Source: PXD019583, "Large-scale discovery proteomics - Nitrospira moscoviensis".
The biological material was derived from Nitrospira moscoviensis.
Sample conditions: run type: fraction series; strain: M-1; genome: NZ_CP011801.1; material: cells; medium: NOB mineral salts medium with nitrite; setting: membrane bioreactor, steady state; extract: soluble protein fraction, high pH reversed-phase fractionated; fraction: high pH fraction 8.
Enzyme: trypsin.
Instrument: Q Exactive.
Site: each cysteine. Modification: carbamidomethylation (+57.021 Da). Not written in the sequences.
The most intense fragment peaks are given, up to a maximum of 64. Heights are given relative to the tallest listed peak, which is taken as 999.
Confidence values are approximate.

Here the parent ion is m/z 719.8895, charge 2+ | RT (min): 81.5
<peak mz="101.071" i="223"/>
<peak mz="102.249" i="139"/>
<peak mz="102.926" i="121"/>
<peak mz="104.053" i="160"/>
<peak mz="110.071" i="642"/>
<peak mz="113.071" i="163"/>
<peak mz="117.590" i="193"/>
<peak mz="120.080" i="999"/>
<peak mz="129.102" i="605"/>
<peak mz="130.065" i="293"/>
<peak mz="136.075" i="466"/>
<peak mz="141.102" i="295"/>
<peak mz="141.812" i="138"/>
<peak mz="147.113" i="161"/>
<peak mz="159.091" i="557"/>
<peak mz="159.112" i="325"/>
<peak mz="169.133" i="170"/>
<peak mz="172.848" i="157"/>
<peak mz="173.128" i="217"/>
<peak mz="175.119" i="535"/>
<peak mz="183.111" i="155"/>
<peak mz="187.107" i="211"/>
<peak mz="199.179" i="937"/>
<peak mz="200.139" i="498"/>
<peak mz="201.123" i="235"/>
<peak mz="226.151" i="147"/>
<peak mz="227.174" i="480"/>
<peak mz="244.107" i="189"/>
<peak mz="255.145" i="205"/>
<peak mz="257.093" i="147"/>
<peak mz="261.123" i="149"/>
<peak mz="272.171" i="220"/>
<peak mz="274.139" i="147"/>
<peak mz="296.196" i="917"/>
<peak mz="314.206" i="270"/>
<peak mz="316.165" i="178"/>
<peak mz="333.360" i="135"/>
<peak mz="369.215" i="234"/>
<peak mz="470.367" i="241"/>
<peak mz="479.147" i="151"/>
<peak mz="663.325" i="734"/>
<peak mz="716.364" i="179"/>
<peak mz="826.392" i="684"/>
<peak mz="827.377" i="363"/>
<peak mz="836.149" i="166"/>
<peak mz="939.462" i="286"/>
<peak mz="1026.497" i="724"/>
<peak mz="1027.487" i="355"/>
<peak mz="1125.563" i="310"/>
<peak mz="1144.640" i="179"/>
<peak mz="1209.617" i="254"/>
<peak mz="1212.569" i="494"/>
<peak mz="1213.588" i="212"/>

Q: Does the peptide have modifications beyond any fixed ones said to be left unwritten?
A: No modifications to list.

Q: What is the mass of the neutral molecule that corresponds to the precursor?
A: (m/z − 1.00728) × 2 = 1437.764 Da.

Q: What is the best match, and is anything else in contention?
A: LLSVSIYPYMPR
Reliability: 99%

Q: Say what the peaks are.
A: 104.05 (Imm-M); 136.08 (Imm-Y); 175.12 (y_1); 199.18 (a_2); 227.17 (b_2); 255.15 (y_2-NH3); 272.17 (y_2); 274.14 (internal SVS); 296.20 (b_3-H2O); 314.21 (b_3); 663.33 (y_5); 826.39 (y_6); 939.46 (y_7); 1026.50 (y_8); 1125.56 (y_9)

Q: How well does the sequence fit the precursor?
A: The m/z should be 719.8918 in theory, so the error is -3.2 ppm.